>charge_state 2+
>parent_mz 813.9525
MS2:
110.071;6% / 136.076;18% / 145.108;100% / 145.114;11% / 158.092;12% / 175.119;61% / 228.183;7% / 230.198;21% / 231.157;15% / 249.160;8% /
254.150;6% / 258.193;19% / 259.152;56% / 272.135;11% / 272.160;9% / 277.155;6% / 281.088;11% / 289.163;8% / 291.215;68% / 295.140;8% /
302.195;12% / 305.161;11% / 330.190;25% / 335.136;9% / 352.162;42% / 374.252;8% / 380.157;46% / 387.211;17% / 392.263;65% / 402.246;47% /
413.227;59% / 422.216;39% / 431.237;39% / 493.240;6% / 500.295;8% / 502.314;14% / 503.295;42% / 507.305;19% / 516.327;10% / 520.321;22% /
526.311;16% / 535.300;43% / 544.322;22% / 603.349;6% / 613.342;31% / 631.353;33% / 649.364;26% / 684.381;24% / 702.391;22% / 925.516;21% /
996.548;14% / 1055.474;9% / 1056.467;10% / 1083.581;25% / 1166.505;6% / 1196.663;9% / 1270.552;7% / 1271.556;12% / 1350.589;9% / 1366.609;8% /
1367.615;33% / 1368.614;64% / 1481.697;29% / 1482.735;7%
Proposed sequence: (itraq4)-NATLSALYEQTK(itraq4)
Chance of being right: 0.99
Elemental formula: C66[13C]6H119N17[15N]2O23 | Monoisotopic mass: 1625.8868 Da | Precursor error: +2.2 ppm | Explained intensity: 56% | Bond coverage: 10 of 11 | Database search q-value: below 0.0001 | Neutral mass: 1625.890 Da | Order taken from the database: L7-Y8
Annotation: {"y1": 291.215, "y2": 392.263, "y3": 520.321, "y4": 649.364, "y6": 925.516, "y7": 996.548, "y8": 1083.581, "y9": 1196.663, "b1": 259.152, "b2": 330.190, "b3": 431.237, "b4": 544.322, "b5": 631.353, "b6": 702.391, "y2-H2O": 374.252, "y3-H2O": 502.314, "y3-NH3": 503.295, "b3-H2O": 413.227, "b4-H2O": 526.311, "b5-H2O": 613.342, "b6-H2O": 684.381, "a1": 231.157, "a2": 302.195, "a4": 516.327, "int LY-CO": 249.160, "int LSA-H2O": 254.150, "int LSA": 272.160, "int LY": 277.155, "imm(Y)": 136.076, "tag ion": 145.108}

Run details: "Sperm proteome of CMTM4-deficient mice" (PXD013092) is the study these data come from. organism=Mus musculus. Sample details: material: sperm; itraq mix: Cmtm4 knockout and wild type. The proteins underwent trypsin digestion. Source instrument: Q Exactive.